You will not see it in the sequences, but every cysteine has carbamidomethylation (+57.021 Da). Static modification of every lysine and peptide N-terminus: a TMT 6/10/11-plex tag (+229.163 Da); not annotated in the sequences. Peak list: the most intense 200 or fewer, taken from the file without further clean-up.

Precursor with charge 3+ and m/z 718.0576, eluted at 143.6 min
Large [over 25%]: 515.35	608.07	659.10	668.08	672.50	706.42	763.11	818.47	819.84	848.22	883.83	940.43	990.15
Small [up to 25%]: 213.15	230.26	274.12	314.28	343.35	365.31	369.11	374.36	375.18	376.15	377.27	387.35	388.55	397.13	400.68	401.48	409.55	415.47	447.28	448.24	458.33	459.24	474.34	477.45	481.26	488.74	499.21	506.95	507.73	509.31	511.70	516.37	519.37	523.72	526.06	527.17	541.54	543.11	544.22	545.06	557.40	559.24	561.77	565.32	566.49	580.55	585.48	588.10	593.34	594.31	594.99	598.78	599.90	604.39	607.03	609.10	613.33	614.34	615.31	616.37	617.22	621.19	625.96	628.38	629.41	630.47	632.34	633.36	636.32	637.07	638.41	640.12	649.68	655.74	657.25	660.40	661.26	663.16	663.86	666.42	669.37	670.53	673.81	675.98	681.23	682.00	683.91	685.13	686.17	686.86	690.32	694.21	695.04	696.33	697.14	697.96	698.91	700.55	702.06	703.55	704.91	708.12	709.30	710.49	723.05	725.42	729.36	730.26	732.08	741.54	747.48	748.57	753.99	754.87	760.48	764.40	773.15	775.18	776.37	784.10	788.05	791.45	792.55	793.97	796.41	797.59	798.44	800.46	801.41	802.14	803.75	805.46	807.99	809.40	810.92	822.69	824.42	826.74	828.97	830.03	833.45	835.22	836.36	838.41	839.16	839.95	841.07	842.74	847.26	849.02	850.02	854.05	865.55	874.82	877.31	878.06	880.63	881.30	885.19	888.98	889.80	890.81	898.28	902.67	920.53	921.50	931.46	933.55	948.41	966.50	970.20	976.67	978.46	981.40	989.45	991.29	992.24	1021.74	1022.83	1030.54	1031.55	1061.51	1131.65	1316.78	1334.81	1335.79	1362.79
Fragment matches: 274.12: y2 +VR; 387.35: y3 +L; 458.33: y4 +A; 515.35: y5 +G; 628.38: y6 +L; 791.45: y7 +Y; 920.53: y8 +E; 561.77: y10 2+ +TT; 668.08: y12 2+ +PD; 343.35: b1 +L; 474.34: b2 +M; 660.40: b4 +SV; 747.48: b5 +S; 818.47: b6 +A; 1030.54: b8 +PD; 1131.65: b9 +T; 566.49: b9 2+; 681.23: b11 2+ +TE; 763.11: b12 2+ +Y; 819.84: b13 2+ +L; 848.22: b14 2+ +G; 883.83: b15 2+ +A; 940.43: b16 2+ +L; 608.07: b10-H2O 2+; 672.50: b11-H2O 2+; 516.37: y5 isotope; 629.41: y6 isotope; 748.57: b5 isotope; 792.55: y7 isotope
Sequences that fit: {"LMSVSAPDTTEYLGALVR": "near certain"}
Mods: only the fixed ones | Calculated monoisotopic mass: 2151.1448 Da | Precursor error: +2.8 ppm | Share of listed intensity explained: 54% | Taxon: Paratrimastix pyriformis | Order taken from the database: S3-V4, P7-D8, V17-R18

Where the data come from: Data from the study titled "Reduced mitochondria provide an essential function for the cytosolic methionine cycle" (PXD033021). The sample was sourced from Paratrimastix pyriformis. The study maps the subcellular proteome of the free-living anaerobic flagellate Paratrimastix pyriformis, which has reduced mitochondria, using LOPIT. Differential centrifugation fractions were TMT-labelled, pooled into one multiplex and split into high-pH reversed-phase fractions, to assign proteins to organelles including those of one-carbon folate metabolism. Sample details: material: cells; tmt channels: differential centrifugation subcellular fractions (LOPIT). The digesting enzyme was trypsin. Instrument and fragmentation method: Orbitrap Fusion, CID. The fragment scans are low resolution (about ±0.5 m/z).